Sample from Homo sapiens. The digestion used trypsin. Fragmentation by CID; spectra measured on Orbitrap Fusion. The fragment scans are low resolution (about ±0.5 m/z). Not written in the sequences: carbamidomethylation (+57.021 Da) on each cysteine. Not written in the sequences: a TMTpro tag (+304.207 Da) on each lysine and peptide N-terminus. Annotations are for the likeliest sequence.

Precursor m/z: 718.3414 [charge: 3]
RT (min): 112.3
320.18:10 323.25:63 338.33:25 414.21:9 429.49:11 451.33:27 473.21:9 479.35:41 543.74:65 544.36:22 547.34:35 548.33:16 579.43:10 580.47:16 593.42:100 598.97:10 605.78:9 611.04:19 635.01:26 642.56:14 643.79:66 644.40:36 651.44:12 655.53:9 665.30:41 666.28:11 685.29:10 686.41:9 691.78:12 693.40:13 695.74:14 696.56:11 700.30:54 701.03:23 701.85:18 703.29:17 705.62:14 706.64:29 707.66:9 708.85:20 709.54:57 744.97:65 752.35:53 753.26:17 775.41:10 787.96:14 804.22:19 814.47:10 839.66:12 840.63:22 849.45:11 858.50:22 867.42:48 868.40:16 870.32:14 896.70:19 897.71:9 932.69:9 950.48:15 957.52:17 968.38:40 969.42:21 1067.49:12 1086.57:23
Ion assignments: y(5) at 665.30 | y(6) at 752.35 | y(7) at 867.42 | y(8) at 968.38 | y(9) at 1067.49 | y(10)²⁺ at 598.97 | b(4) at 858.50 | b(5) at 957.52 | b(6) at 1086.57 | b(7)²⁺ at 593.42 | b(8)²⁺ at 643.79 | b(10)²⁺ at 744.97 | b(13)²⁺ at 932.69 | b(8)-H2O²⁺ at 635.01 | y(5) 13C at 666.28 | y(6) 13C at 753.26 | y(7) 13C at 868.40 | y(8) 13C at 969.42
Best match: FNEYVEVTDSPDYDR
How sure: very high, 99%
Next best: none
Calculated monoisotopic mass: 2151.9921 Da | Share of listed intensity explained: 39% | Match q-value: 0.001 | Observed mass: 2152.002 Da | Order not fixed by the main ion series: F1-Y4, P11-Y13, D14-R15